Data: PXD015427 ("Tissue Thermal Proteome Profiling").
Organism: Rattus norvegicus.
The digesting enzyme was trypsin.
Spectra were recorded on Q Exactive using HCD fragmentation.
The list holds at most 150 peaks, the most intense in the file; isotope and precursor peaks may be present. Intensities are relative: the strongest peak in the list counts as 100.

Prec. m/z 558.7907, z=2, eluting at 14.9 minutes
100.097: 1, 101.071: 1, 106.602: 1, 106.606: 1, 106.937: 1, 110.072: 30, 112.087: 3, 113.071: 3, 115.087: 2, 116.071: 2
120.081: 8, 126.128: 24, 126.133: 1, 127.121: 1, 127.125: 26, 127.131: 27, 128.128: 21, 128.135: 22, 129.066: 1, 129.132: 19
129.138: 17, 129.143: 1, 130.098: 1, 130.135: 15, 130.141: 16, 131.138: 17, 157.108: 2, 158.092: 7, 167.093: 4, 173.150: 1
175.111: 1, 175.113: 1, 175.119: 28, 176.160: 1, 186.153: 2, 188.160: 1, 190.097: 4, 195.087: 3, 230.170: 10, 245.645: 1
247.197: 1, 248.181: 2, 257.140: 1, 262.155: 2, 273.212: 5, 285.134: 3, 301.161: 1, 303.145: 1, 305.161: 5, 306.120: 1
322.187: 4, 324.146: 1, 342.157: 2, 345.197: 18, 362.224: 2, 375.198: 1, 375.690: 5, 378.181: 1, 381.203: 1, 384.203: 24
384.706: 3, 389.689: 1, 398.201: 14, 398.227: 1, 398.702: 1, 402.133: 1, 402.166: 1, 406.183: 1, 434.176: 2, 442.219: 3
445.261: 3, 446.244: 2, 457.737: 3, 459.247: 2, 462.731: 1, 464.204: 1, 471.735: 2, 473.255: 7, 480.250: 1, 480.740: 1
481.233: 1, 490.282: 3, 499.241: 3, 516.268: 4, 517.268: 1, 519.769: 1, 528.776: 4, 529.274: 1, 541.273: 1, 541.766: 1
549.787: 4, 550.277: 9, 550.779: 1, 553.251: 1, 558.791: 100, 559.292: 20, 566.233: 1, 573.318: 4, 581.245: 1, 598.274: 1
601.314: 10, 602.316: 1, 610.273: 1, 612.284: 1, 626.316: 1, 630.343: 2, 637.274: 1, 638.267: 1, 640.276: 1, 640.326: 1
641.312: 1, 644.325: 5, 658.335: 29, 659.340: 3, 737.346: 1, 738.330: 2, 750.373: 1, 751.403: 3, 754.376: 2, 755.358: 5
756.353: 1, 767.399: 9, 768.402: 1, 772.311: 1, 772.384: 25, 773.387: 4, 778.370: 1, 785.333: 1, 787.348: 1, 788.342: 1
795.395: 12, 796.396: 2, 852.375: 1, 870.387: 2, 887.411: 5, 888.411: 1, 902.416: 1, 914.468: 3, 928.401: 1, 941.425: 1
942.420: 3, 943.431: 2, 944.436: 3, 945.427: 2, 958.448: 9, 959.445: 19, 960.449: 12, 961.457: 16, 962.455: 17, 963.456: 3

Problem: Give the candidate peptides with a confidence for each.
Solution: (+229.16)-DQQGHFR
Confidence: high, 99%

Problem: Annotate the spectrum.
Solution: parent^2 (558.791), immonium H (110.072), b4 (658.335), y1 (175.119), reporter ion (127.131), reporter ion (127.125), y6 (772.384), reporter ion (126.128), reporter ion (128.135), reporter ion (128.128), parent^2 M+1 (559.292), reporter ion (129.132), b1 (345.197), reporter ion (129.138), reporter ion (131.138), reporter ion (130.141), reporter ion (130.135), b5^2 (398.201), b5 (795.395), b3 (601.314), tag ion (230.170), parent-NH3^2 (550.277), a5 (767.399), immonium F (120.081), b2 (473.255), y1-NH3 (158.092), y6-NH3 (755.358), y2-NH3 (305.161), y5 (644.325), y4 (516.268), y2 (322.187), parent-H2O^2 (549.787), GH-CO internal (167.093), y6 M+1 (773.387), a3 (573.318), y3-NH3 (442.219), GH internal (195.087), y4-NH3 (499.241), b4 M+1 (659.340), a2 (445.261), immonium R-NH3 (112.087), HF internal (285.134), b6^2 (471.735), a4 (630.343), y3 (459.247), y1-H2O (157.108), b5 M+1 (796.396), GHF internal (342.157), b4-H2O (640.326), a5 M+1 (768.402), HF-CO internal (257.140), parent-NH3^2 M+1 (550.779), b5^2 M+1 (398.702), b5-NH3^2 (389.689), b4-NH3 (641.312), b6-H2O^2 (462.731), immonium Q (101.071), y4 M+1 (517.268), b5-NH3 (778.370), reporter ion (127.121), reporter ion (126.133), reporter ion (129.143), b3 M+1 (602.316), y6-NH3^2 (378.181)